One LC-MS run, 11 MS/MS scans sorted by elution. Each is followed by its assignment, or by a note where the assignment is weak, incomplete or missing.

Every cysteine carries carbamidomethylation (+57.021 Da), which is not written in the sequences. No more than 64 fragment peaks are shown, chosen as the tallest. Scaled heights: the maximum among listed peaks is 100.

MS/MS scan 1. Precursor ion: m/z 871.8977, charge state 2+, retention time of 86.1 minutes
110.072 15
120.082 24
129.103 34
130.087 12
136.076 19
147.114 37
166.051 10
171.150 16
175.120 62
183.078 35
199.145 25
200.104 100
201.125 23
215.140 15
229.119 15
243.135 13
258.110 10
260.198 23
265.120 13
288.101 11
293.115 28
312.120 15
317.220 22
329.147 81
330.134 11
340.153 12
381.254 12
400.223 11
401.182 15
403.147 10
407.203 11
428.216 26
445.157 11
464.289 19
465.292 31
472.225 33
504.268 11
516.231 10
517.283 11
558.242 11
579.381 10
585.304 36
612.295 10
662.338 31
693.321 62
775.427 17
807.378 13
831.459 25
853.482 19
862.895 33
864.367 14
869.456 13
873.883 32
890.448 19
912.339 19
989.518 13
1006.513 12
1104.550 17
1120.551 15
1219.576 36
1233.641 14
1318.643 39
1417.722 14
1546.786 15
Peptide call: ELDSAMAGDNCGVLLR with a sodium ion in place of a proton (+21.982 Da); the site is not settled, 0.25
Peak identities: 175.120 = y1; 693.321 = y13++; 862.895 = precursor-H2O++; 831.459 = y7; 912.339 = b9; 215.140 = a2; 807.378 = y15++; 243.135 = b2; 340.153 = b3-H2O; 516.231 = b5

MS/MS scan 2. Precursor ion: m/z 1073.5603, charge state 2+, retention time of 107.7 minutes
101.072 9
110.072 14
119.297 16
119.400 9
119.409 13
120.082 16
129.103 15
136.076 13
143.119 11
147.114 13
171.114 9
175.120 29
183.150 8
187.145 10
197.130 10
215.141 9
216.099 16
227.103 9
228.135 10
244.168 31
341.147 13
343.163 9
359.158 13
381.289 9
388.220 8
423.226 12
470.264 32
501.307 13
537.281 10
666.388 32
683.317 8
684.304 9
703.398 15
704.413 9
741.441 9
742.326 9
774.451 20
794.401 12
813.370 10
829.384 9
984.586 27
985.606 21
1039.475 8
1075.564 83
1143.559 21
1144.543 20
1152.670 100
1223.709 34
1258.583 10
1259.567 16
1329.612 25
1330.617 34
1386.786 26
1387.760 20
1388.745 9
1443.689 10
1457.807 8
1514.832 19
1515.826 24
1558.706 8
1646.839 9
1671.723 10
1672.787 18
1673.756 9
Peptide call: GLNTGGMGAYAPAPIATQDVLK isolated at M+1, 0.85
Peak identities: 1152.670 = y11; 1223.709 = y12; 984.586 = y9; 1386.786 = y13; 1515.826 = y15 isotope; 1514.832 = y15; 216.099 = internal TGG; 129.103 = y1-H2O; 703.398 = y6; 147.114 = y1; 136.076 = Imm-Y; 143.119 = a2; 1258.583 = b14; 343.163 = internal QDV; 742.326 = b9-NH3; 171.114 = b2; 101.072 = Imm-Q; 1457.807 = y14

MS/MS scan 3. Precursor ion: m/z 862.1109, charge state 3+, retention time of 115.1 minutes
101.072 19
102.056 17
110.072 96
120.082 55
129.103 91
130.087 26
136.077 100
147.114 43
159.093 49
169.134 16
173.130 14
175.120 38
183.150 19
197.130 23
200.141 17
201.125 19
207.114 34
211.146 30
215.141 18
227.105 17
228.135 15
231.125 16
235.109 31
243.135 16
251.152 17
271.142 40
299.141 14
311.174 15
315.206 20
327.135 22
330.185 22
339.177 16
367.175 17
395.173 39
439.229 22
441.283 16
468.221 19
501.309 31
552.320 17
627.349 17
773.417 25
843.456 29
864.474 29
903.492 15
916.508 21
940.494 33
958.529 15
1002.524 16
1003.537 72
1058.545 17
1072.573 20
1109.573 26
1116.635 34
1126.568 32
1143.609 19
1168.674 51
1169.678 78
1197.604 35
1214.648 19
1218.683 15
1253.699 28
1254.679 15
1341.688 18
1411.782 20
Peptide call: GTAHTLFTEDEKHLSGALCNILR isolated at M+1, 0.90
Peak identities: 110.072 = Imm-H; 1003.537 = y9; 120.082 = Imm-F; 175.120 = y1; 1116.635 = y10; 1253.699 = y11; 916.508 = y8; 468.221 = b5; 627.349 = y11++; 1058.545 = y18++; 102.056 = Imm-E; 367.175 = b4; 339.177 = a4

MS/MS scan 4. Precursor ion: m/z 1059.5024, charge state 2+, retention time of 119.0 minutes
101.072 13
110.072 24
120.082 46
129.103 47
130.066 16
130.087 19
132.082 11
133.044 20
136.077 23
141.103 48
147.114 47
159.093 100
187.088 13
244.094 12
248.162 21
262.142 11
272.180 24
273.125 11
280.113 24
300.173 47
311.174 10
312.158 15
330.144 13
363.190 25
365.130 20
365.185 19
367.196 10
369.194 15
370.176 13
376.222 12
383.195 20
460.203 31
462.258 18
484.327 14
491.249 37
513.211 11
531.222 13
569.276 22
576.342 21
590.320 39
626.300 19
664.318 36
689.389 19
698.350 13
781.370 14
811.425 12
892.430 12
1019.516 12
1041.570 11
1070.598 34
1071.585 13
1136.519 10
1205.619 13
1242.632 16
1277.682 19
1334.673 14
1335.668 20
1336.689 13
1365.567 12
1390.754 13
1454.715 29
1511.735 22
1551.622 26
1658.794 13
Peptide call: IWCFGPDGN(deam)GPNLVVDQTK, 0.90 / IWCFGPDGNGPN(deam)LVVDQTK, 0.05
Too few site-determining ions to place the modification firmly.
Peak identities (first sequence): 159.093 = Imm-W; 300.173 = b2; 129.103 = y1-H2O; 147.114 = y1; 120.082 = Imm-F; 590.320 = y5; 491.249 = y4; 1070.598 = y10; 460.203 = b3; 1454.715 = y14; 272.180 = a2; 1511.735 = y15; 248.162 = y2; 133.044 = Imm-C(cam); 365.130 = internal CFG; 130.087 = y1-NH3; 689.389 = y6; 1242.632 = y12; 1658.794 = y16; 101.072 = Imm-Q; 376.222 = y3; 244.094 = internal DQ

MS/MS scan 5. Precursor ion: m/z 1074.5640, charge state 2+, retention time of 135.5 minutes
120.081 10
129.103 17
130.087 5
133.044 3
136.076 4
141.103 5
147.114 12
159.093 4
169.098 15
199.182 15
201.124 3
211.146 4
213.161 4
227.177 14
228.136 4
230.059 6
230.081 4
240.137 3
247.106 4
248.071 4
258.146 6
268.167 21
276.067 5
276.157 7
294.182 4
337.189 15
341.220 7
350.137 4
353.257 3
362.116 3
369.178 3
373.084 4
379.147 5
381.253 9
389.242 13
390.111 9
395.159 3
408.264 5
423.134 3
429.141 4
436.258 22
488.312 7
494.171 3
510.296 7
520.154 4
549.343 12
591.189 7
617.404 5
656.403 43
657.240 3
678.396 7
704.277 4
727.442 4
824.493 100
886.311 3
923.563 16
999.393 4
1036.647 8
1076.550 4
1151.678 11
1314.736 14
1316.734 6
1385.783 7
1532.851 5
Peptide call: ILNN(deam)CFAYDLVPAPAVIEK, 0.75 / ILNNCFAYDLVPAPAVIEK isolated at M+1, 0.20
The extra dalton could be deamidation or an isotope peak.
Peak identities (first sequence): 824.493 = y8; 656.403 = y6; 436.258 = internal PAPAV; 268.167 = internal VPA; 129.103 = y1-H2O; 923.563 = y9; 337.189 = internal PAPA; 199.182 = a2; 169.098 = internal PA; 1314.736 = y12; 227.177 = b2; 389.242 = y3; 147.114 = y1; 549.343 = internal PAPAVI; 1151.678 = y11; 120.081 = Imm-F; 390.111 = internal NN(deam)C; 381.253 = internal LVPA; 1036.647 = y10; 488.312 = y4; 341.220 = b3; 510.296 = internal PAVIE; 1385.783 = y13; 276.157 = y2; 258.146 = y2-H2O; 276.067 = internal N(deam)C; 1532.851 = y14; 379.147 = internal CFA; 141.103 = internal PA-CO; 130.087 = y1-NH3; 136.076 = Imm-Y; 230.081 = internal NN(deam); 228.136 = internal LN; 350.137 = internal AYD; 248.071 = internal N(deam)C-CO; 727.442 = y7; 213.161 = internal LV; 133.044 = Imm-C(cam); 240.137 = internal APA; 423.134 = internal N(deam)CF; 494.171 = internal N(deam)CFA

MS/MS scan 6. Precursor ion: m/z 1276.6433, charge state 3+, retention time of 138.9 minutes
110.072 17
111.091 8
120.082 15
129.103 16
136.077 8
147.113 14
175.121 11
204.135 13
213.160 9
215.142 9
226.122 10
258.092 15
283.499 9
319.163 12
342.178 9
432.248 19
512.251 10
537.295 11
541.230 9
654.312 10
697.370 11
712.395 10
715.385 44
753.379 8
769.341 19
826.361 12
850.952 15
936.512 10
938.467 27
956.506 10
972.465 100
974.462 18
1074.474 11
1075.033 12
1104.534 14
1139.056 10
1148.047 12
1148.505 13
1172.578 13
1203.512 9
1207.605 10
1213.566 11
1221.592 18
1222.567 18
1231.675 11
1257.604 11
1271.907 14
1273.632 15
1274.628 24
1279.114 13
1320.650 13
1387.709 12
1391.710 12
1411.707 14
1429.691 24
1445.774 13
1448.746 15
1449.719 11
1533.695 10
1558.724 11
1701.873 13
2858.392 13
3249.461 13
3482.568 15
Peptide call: KHDRPGLLSMANAGPNTN(deam)GSQFFITTVPCPWLDGK, 0.80 / KHDRPGLLSMANAGPN(deam)TNGSQFFITTVPCPWLDGK, 0.10
Peak identities (first sequence): 972.465 = y8; 715.385 = y6; 938.467 = b18++; 432.248 = y4; 769.341 = internal PCPWLD; 1221.592 = b23++; 110.072 = Imm-H; 129.103 = y1-H2O; 1273.632 = y11; 1448.746 = b14; 120.082 = Imm-F; 147.113 = y1; 204.135 = y2; 1172.578 = y10; 319.163 = y3; 1148.047 = b22++; 1391.710 = b13; 697.370 = y6-H2O; 537.295 = b4; 654.312 = internal PCPWL; 512.251 = internal PWLD; 226.122 = internal AGP; 1139.056 = b22-H2O++

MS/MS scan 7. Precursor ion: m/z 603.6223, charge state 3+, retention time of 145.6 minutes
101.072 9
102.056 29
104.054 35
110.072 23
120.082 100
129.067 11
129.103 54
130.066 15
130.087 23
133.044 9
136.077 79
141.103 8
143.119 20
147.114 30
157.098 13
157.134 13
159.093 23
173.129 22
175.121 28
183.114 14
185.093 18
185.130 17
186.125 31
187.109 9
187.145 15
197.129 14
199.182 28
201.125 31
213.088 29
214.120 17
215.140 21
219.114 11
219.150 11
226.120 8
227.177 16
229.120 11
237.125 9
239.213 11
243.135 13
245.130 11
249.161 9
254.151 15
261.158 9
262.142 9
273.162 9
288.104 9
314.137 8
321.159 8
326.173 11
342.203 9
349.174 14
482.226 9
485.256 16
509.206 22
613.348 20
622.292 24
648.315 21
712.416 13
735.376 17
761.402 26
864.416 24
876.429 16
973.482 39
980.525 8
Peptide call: TTEWSVMPDLYFYR isolated at M+1, 0.90
Peak identities: 120.082 = Imm-F; 136.077 = Imm-Y; 973.482 = y7; 104.054 = Imm-M; 102.056 = Imm-E; 175.121 = y1; 761.402 = y5; 159.093 = Imm-W; 648.315 = y4; 185.093 = b2-H2O; 876.429 = y6; 485.256 = y3; 326.173 = internal PDL; 321.159 = y2-NH3; 314.137 = b3-H2O

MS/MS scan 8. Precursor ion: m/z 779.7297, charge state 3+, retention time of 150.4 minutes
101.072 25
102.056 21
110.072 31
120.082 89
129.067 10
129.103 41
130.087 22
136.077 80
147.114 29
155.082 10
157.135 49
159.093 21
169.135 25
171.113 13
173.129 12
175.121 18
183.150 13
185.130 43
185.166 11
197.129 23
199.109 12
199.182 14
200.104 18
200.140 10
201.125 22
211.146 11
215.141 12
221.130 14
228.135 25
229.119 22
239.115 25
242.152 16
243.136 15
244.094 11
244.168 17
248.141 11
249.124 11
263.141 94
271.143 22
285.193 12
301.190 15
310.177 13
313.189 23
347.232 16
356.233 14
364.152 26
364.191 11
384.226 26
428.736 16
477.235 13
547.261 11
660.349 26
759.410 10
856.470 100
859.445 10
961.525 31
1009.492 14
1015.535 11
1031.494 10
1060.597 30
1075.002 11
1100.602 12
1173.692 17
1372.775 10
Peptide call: TFDLLQSN(deam)GFDQLPVLNNSGR isolated at M+1, 0.75 / TFDLLQSNGFDQLPVLNNSGR isolated at M+2, 0.10
The extra dalton could be deamidation or an isotope peak.
Peak identities (first sequence): 856.470 = y8; 120.082 = Imm-F; 364.152 = b3; 660.349 = y6; 101.072 = Imm-Q; 175.121 = y1; 428.736 = y8++; 221.130 = a2; 477.235 = b4; 547.261 = y5; 249.124 = b2; 759.410 = y7

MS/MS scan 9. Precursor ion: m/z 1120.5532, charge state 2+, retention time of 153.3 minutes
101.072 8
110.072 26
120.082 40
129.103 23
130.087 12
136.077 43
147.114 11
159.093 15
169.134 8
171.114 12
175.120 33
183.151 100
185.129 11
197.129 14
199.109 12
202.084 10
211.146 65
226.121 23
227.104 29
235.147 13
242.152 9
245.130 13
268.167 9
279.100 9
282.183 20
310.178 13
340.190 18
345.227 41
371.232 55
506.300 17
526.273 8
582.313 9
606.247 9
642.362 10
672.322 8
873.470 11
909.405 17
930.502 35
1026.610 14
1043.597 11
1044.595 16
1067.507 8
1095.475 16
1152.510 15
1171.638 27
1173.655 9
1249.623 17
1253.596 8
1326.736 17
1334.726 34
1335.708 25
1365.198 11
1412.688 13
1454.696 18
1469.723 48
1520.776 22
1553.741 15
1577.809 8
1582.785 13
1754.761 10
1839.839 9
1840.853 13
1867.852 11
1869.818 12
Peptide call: YDTPELWYQLGTAQLDGLR isolated at M+1, 0.90
Peak identities: 136.077 = Imm-Y; 345.227 = y3; 930.502 = y9; 1334.726 = y12; 175.120 = y1; 1171.638 = y11; 1520.776 = y13; 340.190 = internal PEL; 1044.595 = y10 isotope; 159.093 = Imm-W; 873.470 = y8; 1043.597 = y10; 279.100 = b2; 606.247 = b5; 526.273 = internal PELW; 101.072 = Imm-Q

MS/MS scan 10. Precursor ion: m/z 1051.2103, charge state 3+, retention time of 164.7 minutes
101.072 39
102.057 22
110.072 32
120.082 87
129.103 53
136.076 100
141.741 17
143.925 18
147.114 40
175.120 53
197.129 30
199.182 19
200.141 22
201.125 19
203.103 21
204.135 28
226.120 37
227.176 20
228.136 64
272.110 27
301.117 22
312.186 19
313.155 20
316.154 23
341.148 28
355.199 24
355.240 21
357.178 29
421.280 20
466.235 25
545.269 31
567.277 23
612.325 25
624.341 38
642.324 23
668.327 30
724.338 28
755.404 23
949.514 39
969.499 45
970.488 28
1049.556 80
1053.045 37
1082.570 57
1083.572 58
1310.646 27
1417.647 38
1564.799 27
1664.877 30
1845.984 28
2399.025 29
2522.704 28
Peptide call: INSNPENTVGLLAYGGSGPQVLSTLTTDFGK isolated at M+1, 0.85
Peak identities: 136.076 = Imm-Y; 120.082 = Imm-F; 228.136 = b2; 1083.572 = y10 isotope; 1082.570 = y10; 129.103 = y1-H2O; 969.499 = y9; 147.114 = y1; 101.072 = Imm-Q; 668.327 = y6; 1664.877 = y17; 204.135 = y2; 341.148 = internal NPE; 466.235 = y4; 567.277 = y5; 200.141 = a2; 102.057 = Imm-E

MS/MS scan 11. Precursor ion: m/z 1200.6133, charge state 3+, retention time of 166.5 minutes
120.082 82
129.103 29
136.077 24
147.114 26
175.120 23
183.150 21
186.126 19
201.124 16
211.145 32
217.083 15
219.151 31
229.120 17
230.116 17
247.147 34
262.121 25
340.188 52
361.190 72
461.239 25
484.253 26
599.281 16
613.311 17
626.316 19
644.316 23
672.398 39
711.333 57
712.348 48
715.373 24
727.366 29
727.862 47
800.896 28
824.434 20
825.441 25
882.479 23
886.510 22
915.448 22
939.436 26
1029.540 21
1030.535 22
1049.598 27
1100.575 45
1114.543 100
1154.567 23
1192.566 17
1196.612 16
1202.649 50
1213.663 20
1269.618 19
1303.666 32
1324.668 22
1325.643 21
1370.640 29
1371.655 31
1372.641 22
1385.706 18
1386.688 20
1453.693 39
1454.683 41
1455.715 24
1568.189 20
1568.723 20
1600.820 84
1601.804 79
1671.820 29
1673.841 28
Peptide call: LDAGMRPGSTQPLEFLDVAGGTGDIAFGLLDHAEK isolated at M+1, 0.99
Peak identities: 1114.543 = b11; 1600.820 = y16; 120.082 = Imm-F; 340.188 = internal PLE; 712.348 = y6; 727.862 = b14++ isotope; 1100.575 = y10; 1453.693 = b14; 1671.820 = y17; 727.366 = b14++; 129.103 = y1-H2O; 800.896 = b15++; 147.114 = y1; 484.253 = y4; 825.441 = y7; 715.373 = internal PLEFLD; 882.479 = y8; 644.316 = b6; 1324.668 = b13; 1030.535 = y9 isotope; 1029.540 = y9; 1213.663 = y11; 626.316 = b6-H2O; 1385.706 = y13; 229.120 = b2; 201.124 = a2; 599.281 = y5; 1196.612 = y11-NH3

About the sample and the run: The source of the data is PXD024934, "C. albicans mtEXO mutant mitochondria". In terms of species, the sample is from Candida albicans. Sample conditions: material: isolated mitochondria; extract: FASP trypsin digest. The proteins were cleaved with trypsin. The instrument was LTQ Orbitrap Elite, and the fragmentation method was HCD.